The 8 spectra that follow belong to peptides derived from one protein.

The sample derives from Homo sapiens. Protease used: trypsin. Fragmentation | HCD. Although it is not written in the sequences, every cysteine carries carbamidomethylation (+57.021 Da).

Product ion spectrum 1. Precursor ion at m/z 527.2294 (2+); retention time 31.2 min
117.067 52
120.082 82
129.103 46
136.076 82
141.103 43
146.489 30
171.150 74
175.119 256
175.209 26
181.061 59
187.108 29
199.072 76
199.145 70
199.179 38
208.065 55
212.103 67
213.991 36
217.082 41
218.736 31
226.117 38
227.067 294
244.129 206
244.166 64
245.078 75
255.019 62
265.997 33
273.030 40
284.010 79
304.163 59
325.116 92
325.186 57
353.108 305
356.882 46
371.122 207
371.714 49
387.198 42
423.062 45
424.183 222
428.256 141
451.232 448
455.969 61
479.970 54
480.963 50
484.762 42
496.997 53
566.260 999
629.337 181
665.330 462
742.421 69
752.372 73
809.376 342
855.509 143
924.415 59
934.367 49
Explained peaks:
y1 175.119
y2 304.163
y3 451.232
y4 566.260
y5 665.330
y7 809.376
y8 924.415
b2 245.078
b2-18 227.067
b4-18 371.122
a2 217.082
int(SV) 187.108
int(GSV) 244.129
F immonium 120.082
Call: EDGSVDFQ[Deamidated]R, probability 0.99

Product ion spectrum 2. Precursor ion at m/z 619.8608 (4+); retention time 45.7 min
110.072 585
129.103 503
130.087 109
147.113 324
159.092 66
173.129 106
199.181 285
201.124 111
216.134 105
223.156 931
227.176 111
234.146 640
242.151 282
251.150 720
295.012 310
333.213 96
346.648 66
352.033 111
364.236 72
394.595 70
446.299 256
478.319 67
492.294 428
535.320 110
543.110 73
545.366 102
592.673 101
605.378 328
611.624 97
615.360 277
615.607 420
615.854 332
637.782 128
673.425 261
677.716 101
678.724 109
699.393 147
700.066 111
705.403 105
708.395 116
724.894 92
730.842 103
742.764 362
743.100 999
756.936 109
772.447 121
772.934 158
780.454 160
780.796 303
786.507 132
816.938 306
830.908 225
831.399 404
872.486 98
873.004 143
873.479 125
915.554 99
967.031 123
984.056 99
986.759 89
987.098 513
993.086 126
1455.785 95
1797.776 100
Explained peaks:
y1 147.113
y2 234.146
y3 333.213
y4 446.299
y5 545.366
y6 673.425
y7 786.507
y12^2 708.395
y13^2 772.447
y15^2 872.486
y19^3 742.764
y20^3 780.454
b2 251.150
b3 364.236
b4 492.294
b5 605.378
b17^3 677.716
y1-18 129.103
y1-17 130.087
y2-18 216.134
y12-18^2 699.393
y17-18^2 984.056
b8-18 915.554
b13-18^2 772.934
a2 223.156
parent-18^4 615.360
parent-17^4 615.607
int(SI-28) 173.129
int(II-28) 199.181
int(SI) 201.124
int(II) 227.176
int(IQ) 242.151
H immonium 110.072
parent-17^4 M+1 615.854
y20^3 M+1 780.796
Call: HIIQLQSIKEEKDQLQVLVSK, probability 0.99

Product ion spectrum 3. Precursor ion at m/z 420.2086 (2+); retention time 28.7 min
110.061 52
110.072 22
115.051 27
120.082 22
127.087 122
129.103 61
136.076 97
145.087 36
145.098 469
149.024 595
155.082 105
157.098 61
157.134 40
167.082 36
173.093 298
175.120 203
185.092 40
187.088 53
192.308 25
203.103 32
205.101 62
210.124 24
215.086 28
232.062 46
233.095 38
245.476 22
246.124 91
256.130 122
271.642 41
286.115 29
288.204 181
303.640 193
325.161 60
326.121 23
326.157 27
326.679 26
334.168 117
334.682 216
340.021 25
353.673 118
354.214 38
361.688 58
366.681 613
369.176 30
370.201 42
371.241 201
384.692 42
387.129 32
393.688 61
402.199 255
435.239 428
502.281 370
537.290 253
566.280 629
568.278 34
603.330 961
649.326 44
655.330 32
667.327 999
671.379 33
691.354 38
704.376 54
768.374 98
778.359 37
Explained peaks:
y1 175.120
y2 288.204
y3 435.239
y4 566.280
y5 667.327
y5^2 334.168
y6 768.374
y6^2 384.692
b2 173.093
y3-64 371.241
y4-64 502.281
y5-64 603.330
y5-18^2 325.161
y6-64 704.376
b2-18 155.082
b3-18 256.130
a2 145.098
int(TT-18) 185.092
int(TT) 203.103
int(TM-28) 205.101
int(TM-18) 215.086
int(TM) 233.095
Call: ATTMM[Oxidation]IR, probability 0.98

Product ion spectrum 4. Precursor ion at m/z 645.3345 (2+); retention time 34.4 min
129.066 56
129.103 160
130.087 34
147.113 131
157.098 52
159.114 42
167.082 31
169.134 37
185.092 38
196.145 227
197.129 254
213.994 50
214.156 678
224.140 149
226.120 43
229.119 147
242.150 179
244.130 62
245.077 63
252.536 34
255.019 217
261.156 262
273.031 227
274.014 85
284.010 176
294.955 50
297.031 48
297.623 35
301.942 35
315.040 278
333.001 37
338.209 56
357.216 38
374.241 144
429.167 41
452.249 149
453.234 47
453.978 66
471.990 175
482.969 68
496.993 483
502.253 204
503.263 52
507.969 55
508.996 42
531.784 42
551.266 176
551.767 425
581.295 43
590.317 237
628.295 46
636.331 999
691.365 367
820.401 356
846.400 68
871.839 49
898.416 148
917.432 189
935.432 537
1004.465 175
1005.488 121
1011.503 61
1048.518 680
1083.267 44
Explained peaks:
y1 147.113
y2 261.156
y3 374.241
y5 590.317
y6 691.365
y7 820.401
y8 935.432
y9 1048.518
b2 242.150
y1-18 129.103
y1-17 130.087
y2-17 244.130
y3-17 357.216
y8-18 917.432
b2-18 224.140
b3-17 338.209
b4-18 452.249
b4-17 453.234
b8-18 898.416
b9-18 1011.503
a2 214.156
parent-18^2 636.331
int(LD) 229.119
int(DQ[Deamidated]) 245.077
Call: QILDQ[Deamidated]TSEINK, probability 0.99

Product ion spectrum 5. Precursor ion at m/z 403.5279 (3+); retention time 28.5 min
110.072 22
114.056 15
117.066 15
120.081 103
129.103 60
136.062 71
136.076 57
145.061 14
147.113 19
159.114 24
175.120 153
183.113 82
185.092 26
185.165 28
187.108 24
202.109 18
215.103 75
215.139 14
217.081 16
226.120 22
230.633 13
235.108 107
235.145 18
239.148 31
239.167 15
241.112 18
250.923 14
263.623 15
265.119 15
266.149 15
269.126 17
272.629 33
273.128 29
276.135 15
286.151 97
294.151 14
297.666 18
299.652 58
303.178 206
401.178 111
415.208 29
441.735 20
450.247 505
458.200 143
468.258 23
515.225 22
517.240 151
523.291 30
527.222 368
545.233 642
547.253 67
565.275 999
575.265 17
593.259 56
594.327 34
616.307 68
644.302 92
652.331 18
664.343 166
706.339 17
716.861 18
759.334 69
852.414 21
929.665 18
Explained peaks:
y1 175.120
y2 303.178
y3 450.247
y4 565.275
y5 664.343
b2 286.151
b3 401.178
b4 458.200
b5 545.233
b6 644.302
b7 759.334
b2-17 269.126
b5-18 527.222
a5 517.240
a6 616.307
int(GS-28) 117.066
int(GS) 145.061
int(SV-28) 159.114
int(SV) 187.108
int(VD) 215.103
int(FQ) 276.135
F immonium 120.081
Call: REDGSVDFQR, probability 0.99

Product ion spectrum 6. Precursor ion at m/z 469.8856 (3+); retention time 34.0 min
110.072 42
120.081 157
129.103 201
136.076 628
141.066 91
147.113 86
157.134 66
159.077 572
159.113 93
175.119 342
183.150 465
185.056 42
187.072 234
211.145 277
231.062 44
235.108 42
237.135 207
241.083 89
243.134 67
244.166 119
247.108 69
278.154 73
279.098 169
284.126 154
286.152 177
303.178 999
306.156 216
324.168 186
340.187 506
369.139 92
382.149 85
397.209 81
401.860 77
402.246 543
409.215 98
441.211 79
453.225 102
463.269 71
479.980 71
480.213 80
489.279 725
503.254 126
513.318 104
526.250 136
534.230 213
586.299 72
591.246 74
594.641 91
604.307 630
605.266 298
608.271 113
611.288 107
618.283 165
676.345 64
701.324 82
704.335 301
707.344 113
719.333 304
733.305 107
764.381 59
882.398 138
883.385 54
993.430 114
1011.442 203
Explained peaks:
y1 175.119
y2 303.178
y3 402.246
y4 489.279
y5 604.307
y6 719.333
y7 882.398
y8 1011.442
y10^2 611.288
b2 187.072
b3 284.126
b4 397.209
b5 526.250
y2-17 286.152
y5-18 586.299
y6-18 701.324
y8-18 993.430
a2 159.077
int(PL-28) 183.150
int(PL) 211.145
int(DD) 231.062
int(LE) 243.134
int(YD) 279.098
int(PLE) 340.187
int(PLEY) 503.254
int(PLEYDD) 733.305
Y immonium 136.076
Call: DAPLEYDDSVQR, probability 0.99

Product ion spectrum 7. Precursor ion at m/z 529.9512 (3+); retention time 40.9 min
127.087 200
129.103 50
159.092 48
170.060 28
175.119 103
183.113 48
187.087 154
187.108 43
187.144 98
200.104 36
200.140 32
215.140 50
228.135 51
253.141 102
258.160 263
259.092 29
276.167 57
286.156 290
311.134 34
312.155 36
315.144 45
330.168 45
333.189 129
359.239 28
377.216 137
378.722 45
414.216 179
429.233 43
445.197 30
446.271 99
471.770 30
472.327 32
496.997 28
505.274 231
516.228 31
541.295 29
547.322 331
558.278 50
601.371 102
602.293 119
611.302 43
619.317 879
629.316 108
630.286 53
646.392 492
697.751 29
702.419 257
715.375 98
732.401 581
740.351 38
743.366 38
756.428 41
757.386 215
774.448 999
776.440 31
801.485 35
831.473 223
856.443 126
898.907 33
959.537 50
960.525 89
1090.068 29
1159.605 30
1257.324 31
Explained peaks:
y1 175.119
y2 276.167
y3 377.216
y4 505.274
y4^2 253.141
y5 619.317
y6 732.401
y7 831.473
y8 959.537
y10 1159.605
b2 215.140
b3 330.168
b4 429.233
b5 558.278
b6 629.316
b8 856.443
y5-17 602.293
y6-17 715.375
b3-18 312.155
b6-18 611.302
b7-17 740.351
a2 187.144
int(AQ) 200.104
int(QV-28) 200.140
int(QV) 228.135
int(TDVE) 445.197
Call: LTDVEAQVLNQTTR, probability 0.99

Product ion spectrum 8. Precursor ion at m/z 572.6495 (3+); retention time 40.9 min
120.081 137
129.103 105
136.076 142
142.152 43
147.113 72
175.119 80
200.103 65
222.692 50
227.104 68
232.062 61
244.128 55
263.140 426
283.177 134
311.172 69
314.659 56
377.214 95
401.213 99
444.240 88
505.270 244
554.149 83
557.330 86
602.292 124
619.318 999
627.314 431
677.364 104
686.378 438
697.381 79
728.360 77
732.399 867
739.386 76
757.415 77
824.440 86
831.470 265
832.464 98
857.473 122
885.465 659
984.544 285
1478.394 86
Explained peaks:
y1 175.119
y3 377.214
y4 505.270
y5 619.318
y6 732.399
y7 831.470
b5 557.330
b6 686.378
b7 757.415
b8 885.465
b9 984.544
y5-17 602.292
b7-18 739.386
a8 857.473
int(AQ) 200.103
Call: KLTDVEAQVLNQTTR, probability 0.99

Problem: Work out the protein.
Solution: Angiopoietin-2 (ANGPT2, O15123).

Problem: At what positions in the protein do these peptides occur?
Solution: DAPLEYDDSVQR (68-79), KLTDVEAQVLNQTTR (141-155), LTDVEAQVLNQTTR (142-155), QILDQTSEINK (173-183), HIIQLQSIKEEKDQLQVLVSK (202-222), REDGSVDFQR (328-337), EDGSVDFQR (329-337), ATTMMIR (486-492).

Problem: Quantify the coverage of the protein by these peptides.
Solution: Out of 496 residues, 76; that is 15%.